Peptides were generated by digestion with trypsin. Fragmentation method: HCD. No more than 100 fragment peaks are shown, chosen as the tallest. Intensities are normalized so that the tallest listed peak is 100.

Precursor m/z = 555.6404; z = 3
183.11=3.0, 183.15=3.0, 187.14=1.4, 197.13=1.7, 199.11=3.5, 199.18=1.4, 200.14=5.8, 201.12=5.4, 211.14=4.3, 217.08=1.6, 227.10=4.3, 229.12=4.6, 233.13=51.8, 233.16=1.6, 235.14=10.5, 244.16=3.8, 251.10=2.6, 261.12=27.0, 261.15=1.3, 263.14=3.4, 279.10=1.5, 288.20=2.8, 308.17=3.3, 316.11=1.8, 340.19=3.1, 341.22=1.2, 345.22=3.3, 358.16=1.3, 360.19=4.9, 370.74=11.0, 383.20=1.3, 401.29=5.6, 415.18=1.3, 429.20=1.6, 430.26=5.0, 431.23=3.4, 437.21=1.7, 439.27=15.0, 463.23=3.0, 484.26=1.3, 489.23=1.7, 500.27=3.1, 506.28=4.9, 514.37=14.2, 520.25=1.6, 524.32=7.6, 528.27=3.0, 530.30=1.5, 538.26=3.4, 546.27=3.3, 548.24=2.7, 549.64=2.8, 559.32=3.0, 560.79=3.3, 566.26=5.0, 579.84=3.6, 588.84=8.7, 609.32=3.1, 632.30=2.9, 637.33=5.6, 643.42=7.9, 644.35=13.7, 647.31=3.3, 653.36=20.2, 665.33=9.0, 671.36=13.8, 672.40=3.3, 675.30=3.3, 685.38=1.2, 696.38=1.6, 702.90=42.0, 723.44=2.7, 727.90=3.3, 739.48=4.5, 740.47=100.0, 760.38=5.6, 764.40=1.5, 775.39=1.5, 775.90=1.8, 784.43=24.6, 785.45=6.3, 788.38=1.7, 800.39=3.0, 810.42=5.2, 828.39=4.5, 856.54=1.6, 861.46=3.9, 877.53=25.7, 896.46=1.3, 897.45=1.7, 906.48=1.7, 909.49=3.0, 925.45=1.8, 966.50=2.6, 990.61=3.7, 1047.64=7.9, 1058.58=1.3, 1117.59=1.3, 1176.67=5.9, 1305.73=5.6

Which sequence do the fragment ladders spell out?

Neutral mass 1663.899 Da (precursor m/z 555.6404, 3+).

y ions, from the C-terminus, starting at water plus a proton (19.018):
y2 288.20: +269.18 = a gap that fits L/I + R (order open)
y3 401.29: +113.09 = L/I
y4 514.37: +113.08 = L/I
y5 643.42: +129.05 = a mass that would fit E
y6 740.47: +97.05 = P
y7 877.53: +137.06 = H
y8 990.61: +113.08 = L/I
y9 1047.64: +57.03 = G
y10 1176.67: +129.03 = E
y11 1305.73: +129.06 = E
The last y ion falls 359.18 short of MH+, which corresponds to an unresolved gap

b-ion series, N-terminus onward, starting at 1.007 (a proton):
b2 261.12: +260.11 = a gap that fits L/I + M(+15.99), or P + Y (order open)
b3 360.19: +99.07 = V
b4 489.23: +129.04 = E
b(n) 675.30: +186.07 = a gap that fits W, or A + D, or E + G (order open)
b(n) 788.38: +113.08 = L/I
b(n) 925.45: +137.07 = H

Partial sequence: {260.11}VEEGLHP{129.05}LL{269.18}. L = Leu or Ile.

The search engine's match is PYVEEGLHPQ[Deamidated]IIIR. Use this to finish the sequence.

Gap 260.11 -> PY (260.116)
Gap 129.05 -> Q[Deamidated] (129.043)
Gap 269.18 -> IR (269.185)
Whole peptide: calculated 1663.893 Da, measured 1663.899.

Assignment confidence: near certain, 99%
Identified fragments:
288.20: y2
401.29: y3
514.37: y4
643.42: y5
740.47: y6
370.74: y6^2
877.53: y7
439.27: y7^2
990.61: y8
1047.64: y9
524.32: y9^2
1176.67: y10
588.84: y10^2
1305.73: y11
653.36: y11^2
702.90: y12^2
784.43: y13^2
261.12: b2
360.19: b3
489.23: b4
675.30: b6
788.38: b7
925.45: b8
463.23: b8^2
723.44: y6-17
579.84: y10-18^2
644.35: y11-18^2
233.13: a2
897.45: a8
549.64: precursor-18^3
199.11: internal PQ[Deamidated]-28
201.12: internal VE-28
227.10: internal PQ[Deamidated]
229.12: internal VE
235.14: internal YV-28
263.14: internal YV
308.17: internal GLH
316.11: internal EEG
340.19: internal PQ[Deamidated]I
358.16: internal VEE
415.18: internal VEEG
429.20: internal EEGL
437.21: internal EGLH